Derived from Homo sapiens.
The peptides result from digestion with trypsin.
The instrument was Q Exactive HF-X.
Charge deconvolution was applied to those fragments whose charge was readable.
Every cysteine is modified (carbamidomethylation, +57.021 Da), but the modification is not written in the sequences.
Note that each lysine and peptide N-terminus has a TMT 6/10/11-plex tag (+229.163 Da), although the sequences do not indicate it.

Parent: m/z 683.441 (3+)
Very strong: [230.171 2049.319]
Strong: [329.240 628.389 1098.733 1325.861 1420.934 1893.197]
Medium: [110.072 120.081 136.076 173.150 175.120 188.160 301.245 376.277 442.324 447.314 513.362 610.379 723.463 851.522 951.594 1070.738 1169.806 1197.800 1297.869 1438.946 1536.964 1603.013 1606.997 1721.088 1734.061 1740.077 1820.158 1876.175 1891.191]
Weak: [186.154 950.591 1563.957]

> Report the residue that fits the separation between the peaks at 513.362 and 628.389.
A difference of 115.027 is observed; it matches aspartate (D), residue mass 115.027.

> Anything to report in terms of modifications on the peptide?
Modifications to report: none.

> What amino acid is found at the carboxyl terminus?
Lysine (K).

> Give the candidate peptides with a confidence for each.
VLADLKVQLYAK
Confidence: almost certain

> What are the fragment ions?
mz,ion
376.277,y1
447.314,y2
610.379,y3
723.463,y4
851.522,y5
950.591,y6
1420.934,y8
1606.997,y10
329.240,b1
442.324,b2
513.362,b3
628.389,b4
1098.733,b6
1197.800,b7
1325.861,b8
1438.946,b9
301.245,a1
1070.738,a6
1169.806,a7
1297.869,a8
136.076,Imm-Y
230.171,cleaved tag

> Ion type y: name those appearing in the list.
y1, y2, y3, y4, y5, y6, y8 and y10.

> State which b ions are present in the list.
b1, b2, b3, b4, b6, b7, b8 and b9.

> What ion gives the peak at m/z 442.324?
The signal at m/z 442.324 corresponds to b2, namely the first 2 residues (VL), charge 1+.

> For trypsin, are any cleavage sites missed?
The enzyme failed to cut after K6, giving a count of 1.